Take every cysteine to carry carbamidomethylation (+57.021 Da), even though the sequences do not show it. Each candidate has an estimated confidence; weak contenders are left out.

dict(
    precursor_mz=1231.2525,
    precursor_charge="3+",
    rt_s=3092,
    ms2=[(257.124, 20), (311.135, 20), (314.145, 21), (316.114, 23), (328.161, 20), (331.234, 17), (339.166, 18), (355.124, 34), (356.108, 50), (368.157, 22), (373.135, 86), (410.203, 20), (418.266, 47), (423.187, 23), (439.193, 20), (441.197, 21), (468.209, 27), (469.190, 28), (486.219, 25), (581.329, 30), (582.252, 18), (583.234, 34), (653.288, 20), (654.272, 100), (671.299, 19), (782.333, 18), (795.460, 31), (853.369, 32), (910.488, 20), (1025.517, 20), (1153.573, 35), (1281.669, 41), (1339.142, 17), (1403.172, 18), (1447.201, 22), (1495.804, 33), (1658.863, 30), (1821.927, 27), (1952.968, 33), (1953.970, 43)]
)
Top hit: QDELNAQAQQQADEAVMYYTLKQDDTLYSIAK (0.99)
Modifications: none
Molecular formula: C159H247N41O58S
Calculated mass: 3690.7359 Da
Mass error: -0.1 ppm
Bonds covered: 16 of 31
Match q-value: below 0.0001
Source protein: Cell wall lytic enzyme (VSAL_I1622, B6EMC4)
Protein positions: 74-105
Fragment ions: 257.124 = int QQ, 314.145 = int NAQ, 316.114 = int ADE, 328.161 = int QAQ, 331.234 = y3, 355.124 = b3-H2O, 356.108 = b3-NH3, 373.135 = b3, 418.266 = y4, 468.209 = b4-H2O, 469.190 = b4-NH3, 486.219 = b4, 581.329 = y5, 582.252 = b5-H2O, 583.234 = b5-NH3, 653.288 = b6-H2O, 654.272 = b6-NH3, 671.299 = b6, 782.333 = b7-NH3, 795.460 = y7, 853.369 = b8-NH3, 910.488 = y8, 1025.517 = y9, 1153.573 = y10, 1281.669 = y11, 1339.142 = y23-NH3++, 1403.172 = y24-NH3++, 1447.201 = y25++, 1495.804 = y13, 1658.863 = y14, 1821.927 = y15, 1952.968 = y16, 1953.970 = y16 iso1

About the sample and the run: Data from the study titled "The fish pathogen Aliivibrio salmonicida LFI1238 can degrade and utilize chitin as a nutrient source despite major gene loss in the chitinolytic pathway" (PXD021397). Sample organism: Aliivibrio salmonicida LFI1238. Digested with trypsin. Instrument: Q Exactive (fragmentation by HCD).